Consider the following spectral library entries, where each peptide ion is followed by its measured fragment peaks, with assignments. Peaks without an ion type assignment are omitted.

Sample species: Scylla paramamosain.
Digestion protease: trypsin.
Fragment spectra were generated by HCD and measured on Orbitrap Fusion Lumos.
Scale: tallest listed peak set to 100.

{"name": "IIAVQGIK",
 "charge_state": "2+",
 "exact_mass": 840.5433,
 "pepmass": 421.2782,
 "mz_values": [199.180, 615.381, 356.192, 317.218, 428.250, 299.171, 147.113, 445.276, 427.265, 227.175, 129.102, 544.344, 728.464, 101.071, 285.155, 130.086, 260.197],
 "intensity_values": [100, 46, 38, 29, 28, 24, 20, 17, 17, 14, 12, 12, 11, 10, 10, 9, 7],
 "annotation": ["a2", "y6", "internal-AVQG", "y3", "y4-NH3", "internal-AVQ", "y1", "y4", "y4-H2O", "b2", "y1-H2O", "y5", "y7", "immonium Q", "internal-VQG", "y1-NH3", "y2"]}
ID confidence: 99%

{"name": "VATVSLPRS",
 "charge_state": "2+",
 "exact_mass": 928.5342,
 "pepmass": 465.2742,
 "mz_values": [559.320, 342.177, 173.129, 143.118, 472.288, 171.113, 359.204, 759.436, 658.388, 254.150, 830.473, 201.123, 245.125, 254.161, 183.113, 270.145, 173.092, 288.156, 272.161, 812.463, 454.278, 455.261, 541.310, 155.082, 112.087, 187.108, 741.425, 145.097],
 "intensity_values": [100, 66, 52, 44, 36, 36, 34, 30, 28, 23, 18, 14, 14, 13, 12, 9, 9, 8, 8, 7, 5, 4, 4, 3, 3, 3, 3, 3],
 "annotation": ["y5", "y3-NH3", "internal-TV-CO", "a2", "y4", "b2", "y3", "y7", "y6", "b3-H2O", "y8", "internal-TV", "y2-NH3", "internal-PR", "internal-TV-H2O", "internal-TVS-H2O", "internal-AT", "internal-TVS", "b3", "y8-H2O", "y4-H2O", "y4-NH3", "y5-H2O", "internal-AT-H2O", "immonium R-NH3", "internal-VS", "y7-H2O", "internal-AT-CO"]}
ID confidence: 99%